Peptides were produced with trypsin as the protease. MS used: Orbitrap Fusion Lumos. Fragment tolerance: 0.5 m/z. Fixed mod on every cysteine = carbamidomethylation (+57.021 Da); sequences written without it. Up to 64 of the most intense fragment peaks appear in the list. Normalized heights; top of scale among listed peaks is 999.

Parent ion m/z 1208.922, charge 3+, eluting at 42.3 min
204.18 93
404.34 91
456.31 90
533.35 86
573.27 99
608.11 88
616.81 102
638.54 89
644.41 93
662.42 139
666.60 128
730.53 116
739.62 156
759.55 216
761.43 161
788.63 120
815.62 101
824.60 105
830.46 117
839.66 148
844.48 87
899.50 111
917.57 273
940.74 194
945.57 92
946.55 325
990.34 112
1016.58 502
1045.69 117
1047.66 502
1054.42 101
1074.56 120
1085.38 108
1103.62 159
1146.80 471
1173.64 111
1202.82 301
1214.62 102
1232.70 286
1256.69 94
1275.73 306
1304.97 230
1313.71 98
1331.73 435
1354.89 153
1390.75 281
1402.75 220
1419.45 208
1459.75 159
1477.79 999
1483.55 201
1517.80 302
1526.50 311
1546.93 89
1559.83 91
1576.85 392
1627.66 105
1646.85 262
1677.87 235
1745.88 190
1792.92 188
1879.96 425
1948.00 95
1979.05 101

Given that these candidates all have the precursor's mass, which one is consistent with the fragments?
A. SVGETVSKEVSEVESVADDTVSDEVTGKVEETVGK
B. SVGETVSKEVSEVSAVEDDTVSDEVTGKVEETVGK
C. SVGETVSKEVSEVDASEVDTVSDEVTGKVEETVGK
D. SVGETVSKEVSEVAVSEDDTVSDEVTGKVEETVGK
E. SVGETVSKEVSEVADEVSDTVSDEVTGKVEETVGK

Candidate E. Number of matched b and y ions: 38 for A, 34 for B, 37 for C, 35 for D and 44 for E.

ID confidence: confident, 99%
Assigned peaks: 204.18 y2, 404.34 y4, 456.31 b5-H2O, 533.35 y5, 573.27 b6, 616.81 b12²⁺, 638.54 y12²⁺, 644.41 y6-H2O, 662.42 y6, 666.60 b13²⁺, 739.62 y14²⁺, 759.55 b15²⁺, 761.43 y7, 839.66 y16²⁺, 899.50 b9-H2O, 917.57 b9, 940.74 y18²⁺, 946.55 y9, 990.34 y19²⁺, 1016.58 b10, 1047.66 y10, 1054.42 y20²⁺, 1074.56 b21²⁺, 1103.62 b11, 1146.80 y11, 1202.82 precursor-H2O³⁺, 1214.62 b12-H2O, 1232.70 b12, 1275.73 y12, 1313.71 b13-H2O, 1331.73 b13, 1354.89 y26²⁺, 1390.75 y13, 1402.75 b14, 1419.45 y27²⁺, 1459.75 y14-H2O, 1477.79 y14, 1483.55 y28²⁺, 1517.80 b15, 1526.50 y29²⁺, 1546.93 b30²⁺, 1559.83 y15-NH3, 1576.85 y15, 1646.85 b16, 1677.87 y16, 1745.88 b17, 1792.92 y17, 1879.96 y18, 1948.00 b19, 1979.05 y19